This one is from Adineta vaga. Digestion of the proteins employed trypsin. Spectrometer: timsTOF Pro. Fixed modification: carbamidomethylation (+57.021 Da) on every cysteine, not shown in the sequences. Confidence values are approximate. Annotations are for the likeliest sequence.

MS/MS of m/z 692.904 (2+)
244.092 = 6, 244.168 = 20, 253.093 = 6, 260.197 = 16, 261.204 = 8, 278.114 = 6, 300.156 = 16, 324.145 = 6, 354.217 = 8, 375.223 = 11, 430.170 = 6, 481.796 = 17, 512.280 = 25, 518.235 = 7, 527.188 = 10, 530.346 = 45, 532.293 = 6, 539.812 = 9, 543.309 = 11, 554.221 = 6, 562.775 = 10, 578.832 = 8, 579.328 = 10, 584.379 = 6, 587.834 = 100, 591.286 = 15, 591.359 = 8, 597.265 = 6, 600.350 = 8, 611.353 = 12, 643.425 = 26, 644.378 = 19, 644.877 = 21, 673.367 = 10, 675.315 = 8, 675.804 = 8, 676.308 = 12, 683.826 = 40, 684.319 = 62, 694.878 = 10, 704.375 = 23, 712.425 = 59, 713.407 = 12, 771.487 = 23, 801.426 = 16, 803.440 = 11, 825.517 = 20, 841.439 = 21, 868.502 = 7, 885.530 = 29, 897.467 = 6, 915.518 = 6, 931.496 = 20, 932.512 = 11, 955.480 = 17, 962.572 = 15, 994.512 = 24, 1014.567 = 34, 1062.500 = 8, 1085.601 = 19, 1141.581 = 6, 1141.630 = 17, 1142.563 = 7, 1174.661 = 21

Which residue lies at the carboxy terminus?
K (lysine).

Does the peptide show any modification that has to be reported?
No modifications to list.

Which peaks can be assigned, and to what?
y2 at 244.168 | y5 at 584.379 | y6 at 712.425 | y7 at 825.517 | y8 at 962.572 | y8²⁺ at 481.796 | y10 at 1174.661 | y10²⁺ at 587.834 | y11²⁺ at 644.378 | b6 at 673.367 | b7 at 801.426 | b10 at 1141.630 | y3-H2O at 354.217 | y10-H2O²⁺ at 578.832 | y10-NH3²⁺ at 579.328 | b8-NH3 at 897.467 | int. PDHIQ at 591.286 | int. PDHIQI at 704.375 | y11²⁺ 13C at 644.877

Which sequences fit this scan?
PLPDHIQIVQPK - confident